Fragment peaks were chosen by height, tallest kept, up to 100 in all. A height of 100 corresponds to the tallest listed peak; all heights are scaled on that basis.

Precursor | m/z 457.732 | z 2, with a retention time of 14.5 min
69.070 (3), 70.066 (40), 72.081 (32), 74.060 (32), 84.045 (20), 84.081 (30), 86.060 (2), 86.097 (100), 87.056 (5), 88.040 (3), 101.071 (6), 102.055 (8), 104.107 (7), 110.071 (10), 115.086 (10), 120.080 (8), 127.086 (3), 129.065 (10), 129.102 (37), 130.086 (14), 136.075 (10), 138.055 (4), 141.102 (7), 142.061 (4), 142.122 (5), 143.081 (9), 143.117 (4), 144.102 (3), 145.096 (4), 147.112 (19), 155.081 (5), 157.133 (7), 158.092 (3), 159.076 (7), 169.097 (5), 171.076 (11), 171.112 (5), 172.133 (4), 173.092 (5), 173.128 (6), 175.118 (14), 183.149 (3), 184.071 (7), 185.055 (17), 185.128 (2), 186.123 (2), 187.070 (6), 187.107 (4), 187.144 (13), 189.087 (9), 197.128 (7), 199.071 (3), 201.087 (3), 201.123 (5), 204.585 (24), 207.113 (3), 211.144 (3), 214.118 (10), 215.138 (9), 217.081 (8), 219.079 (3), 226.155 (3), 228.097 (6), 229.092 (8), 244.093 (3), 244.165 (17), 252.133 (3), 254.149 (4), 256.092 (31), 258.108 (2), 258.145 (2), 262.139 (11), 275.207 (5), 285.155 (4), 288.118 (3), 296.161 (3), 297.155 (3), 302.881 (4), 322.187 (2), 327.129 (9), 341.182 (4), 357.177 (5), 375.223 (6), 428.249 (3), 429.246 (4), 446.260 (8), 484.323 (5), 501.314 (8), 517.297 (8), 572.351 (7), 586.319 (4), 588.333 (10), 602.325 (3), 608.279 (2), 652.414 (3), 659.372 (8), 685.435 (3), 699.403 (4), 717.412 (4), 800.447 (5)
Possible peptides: {"SN(-nh3)AAAAALDK": 0.70}
Labelled peaks:
y1 +K 147.112
y2 +D 262.139
y3 +L 375.223
y4 +A 446.260
y5 +A 517.297
y6 +A 588.333
y7 +A 659.372
b2 +SN(-nh3) 185.055
b3 +A 256.092
b4 +A 327.129
y1-H2O 129.102
y1-NH3 130.086
y4-H2O 428.249
a3 228.097
int(AAA) 214.118
int(AAAA) 285.155
Imm-K-NH3 84.081
Imm-L/I 86.097
Imm-D 88.040

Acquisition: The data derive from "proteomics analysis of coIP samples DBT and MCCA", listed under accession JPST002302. Derived from Mus musculus. Sample conditions: treatment: anti-MCCA antibody pull-down. Proteins were subjected to digestion with trypsin. Fragmentation by HCD; spectra measured on Q Exactive.